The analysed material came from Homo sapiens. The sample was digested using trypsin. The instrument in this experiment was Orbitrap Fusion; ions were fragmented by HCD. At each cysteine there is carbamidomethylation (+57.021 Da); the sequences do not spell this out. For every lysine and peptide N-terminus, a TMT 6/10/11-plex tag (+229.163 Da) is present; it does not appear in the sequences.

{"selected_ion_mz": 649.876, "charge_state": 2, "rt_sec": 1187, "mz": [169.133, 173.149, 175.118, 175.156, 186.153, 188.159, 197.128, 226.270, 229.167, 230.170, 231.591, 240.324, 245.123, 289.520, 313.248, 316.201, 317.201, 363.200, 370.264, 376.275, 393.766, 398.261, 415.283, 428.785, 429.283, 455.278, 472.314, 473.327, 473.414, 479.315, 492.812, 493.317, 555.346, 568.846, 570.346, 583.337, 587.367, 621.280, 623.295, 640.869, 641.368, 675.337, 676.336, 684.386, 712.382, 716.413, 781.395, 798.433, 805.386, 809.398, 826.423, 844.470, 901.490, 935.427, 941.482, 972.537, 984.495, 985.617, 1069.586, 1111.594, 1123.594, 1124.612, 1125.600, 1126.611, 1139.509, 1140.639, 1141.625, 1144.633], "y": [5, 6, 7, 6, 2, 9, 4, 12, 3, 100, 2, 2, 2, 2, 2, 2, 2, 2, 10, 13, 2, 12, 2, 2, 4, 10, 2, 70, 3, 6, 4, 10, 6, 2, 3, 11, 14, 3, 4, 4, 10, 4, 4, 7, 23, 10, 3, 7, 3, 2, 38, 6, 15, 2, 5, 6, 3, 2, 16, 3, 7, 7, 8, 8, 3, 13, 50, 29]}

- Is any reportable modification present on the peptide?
  Negative.

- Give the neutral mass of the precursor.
  A neutral mass of 1297.737 Da follows from (m/z − 1.00728) × 2.

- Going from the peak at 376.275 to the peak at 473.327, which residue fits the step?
  gap=97.052; residue=proline (P); residue mass=97.053

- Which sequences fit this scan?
  1. PAGQENPK (99%)

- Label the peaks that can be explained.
  230.17 tag ion, 370.26 a2, 376.28 y1, 398.26 b2, 455.28 b3, 473.33 y2, 555.35 a4, 570.35 y3-NH3, 583.34 b4, 587.37 y3, 640.87 p-H2O++, 641.37 p-NH3++, 684.39 a5, 712.38 b5, 716.41 y4, 798.43 a6, 809.40 b6-NH3, 826.42 b6, 844.47 y5, 901.49 y6, 972.54 y7

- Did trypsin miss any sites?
  No, none.